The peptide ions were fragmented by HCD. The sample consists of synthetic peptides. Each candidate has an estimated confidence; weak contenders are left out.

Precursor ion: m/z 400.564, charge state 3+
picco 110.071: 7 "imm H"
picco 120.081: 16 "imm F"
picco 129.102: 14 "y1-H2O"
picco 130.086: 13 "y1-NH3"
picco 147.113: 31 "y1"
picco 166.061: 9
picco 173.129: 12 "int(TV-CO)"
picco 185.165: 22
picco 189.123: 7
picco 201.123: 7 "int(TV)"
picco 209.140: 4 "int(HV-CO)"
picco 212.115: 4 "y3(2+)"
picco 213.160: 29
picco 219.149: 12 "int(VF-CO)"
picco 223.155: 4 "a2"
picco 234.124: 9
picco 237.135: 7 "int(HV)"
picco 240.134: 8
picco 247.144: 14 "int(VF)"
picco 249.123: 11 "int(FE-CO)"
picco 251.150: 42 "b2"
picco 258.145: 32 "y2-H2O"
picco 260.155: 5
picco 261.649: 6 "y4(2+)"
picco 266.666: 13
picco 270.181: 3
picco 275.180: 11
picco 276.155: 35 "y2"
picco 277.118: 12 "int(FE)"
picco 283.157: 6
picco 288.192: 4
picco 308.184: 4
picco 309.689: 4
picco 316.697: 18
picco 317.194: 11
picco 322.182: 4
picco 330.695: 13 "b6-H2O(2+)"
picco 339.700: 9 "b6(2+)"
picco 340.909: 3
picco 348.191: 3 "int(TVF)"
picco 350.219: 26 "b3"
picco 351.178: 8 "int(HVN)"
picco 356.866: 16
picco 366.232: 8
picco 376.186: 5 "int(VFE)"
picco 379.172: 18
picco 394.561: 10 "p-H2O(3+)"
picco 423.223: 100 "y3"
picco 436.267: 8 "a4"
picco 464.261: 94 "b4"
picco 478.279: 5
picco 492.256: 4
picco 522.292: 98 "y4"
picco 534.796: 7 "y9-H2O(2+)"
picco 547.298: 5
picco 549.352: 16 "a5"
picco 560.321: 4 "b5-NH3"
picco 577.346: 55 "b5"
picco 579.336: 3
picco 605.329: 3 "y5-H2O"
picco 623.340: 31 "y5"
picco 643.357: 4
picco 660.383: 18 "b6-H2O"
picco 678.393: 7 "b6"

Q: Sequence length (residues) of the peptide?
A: 10 residues.

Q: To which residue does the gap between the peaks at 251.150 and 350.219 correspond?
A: Observed difference: 99.069. Matching residue: valine (V). Residue mass: 99.068.

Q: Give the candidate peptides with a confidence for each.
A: IHVNLTVFEK
Confidence: confident

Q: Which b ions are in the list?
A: b2, b3, b4, b5 and b6.